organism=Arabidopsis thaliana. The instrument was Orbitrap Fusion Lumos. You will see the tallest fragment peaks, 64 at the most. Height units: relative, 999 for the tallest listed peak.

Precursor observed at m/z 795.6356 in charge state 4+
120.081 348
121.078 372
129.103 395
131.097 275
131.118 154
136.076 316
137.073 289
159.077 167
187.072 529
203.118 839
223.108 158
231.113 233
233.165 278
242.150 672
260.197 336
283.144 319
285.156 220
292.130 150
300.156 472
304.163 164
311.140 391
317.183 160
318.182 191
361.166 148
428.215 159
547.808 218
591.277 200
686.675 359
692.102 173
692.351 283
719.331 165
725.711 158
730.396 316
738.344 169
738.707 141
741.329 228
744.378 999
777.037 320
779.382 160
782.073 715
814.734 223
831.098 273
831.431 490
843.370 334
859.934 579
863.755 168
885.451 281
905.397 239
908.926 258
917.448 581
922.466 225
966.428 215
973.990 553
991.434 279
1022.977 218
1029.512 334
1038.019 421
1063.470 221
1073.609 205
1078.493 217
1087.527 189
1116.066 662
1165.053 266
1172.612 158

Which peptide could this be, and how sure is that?
GELQYFIGVQLDGSDHVEPLQNRLS[Phospho]ER (confidence 0.98)

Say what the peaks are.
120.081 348 imm(F)
121.078 372 none
129.103 395 none
131.097 275 none
131.118 154 none
136.076 316 imm(Y)
137.073 289 none
159.077 167 a2
187.072 529 b2
203.118 839 none
223.108 158 none
231.113 233 none
233.165 278 none
242.150 672 internal LQ
260.197 336 none
283.144 319 internal YF-CO
285.156 220 internal GVQ
292.130 150 internal QY
300.156 472 b3
304.163 164 y2
311.140 391 internal YF
317.183 160 none
318.182 191 internal FIG
361.166 148 none
428.215 159 b4
547.808 218 y9-H3PO4^2
591.277 200 b5
686.675 359 none
692.102 173 none
692.351 283 none
719.331 165 none
725.711 158 none
730.396 316 y12-H3PO4^2
738.344 169 b6
738.707 141 none
741.329 228 none
744.378 999 none
777.037 320 y20^3
779.382 160 y12^2
782.073 715 none
814.734 223 y21^3
831.098 273 none
831.431 490 none
843.370 334 none
859.934 579 y15-H3PO4^2
863.755 168 y22^3
885.451 281 none
905.397 239 none
908.926 258 y15^2
917.448 581 y16-H3PO4^2
922.466 225 none
966.428 215 y16^2
973.990 553 y17-H3PO4^2
991.434 279 none
1022.977 218 y17^2
1029.512 334 none
1038.019 421 y18-H3PO4^2
1063.470 221 none
1073.609 205 none
1078.493 217 none
1087.527 189 none
1116.066 662 y20-H3PO4^2
1165.053 266 y20^2
1172.612 158 y21-H3PO4^2

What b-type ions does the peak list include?
b2, b3, b4, b5 and b6.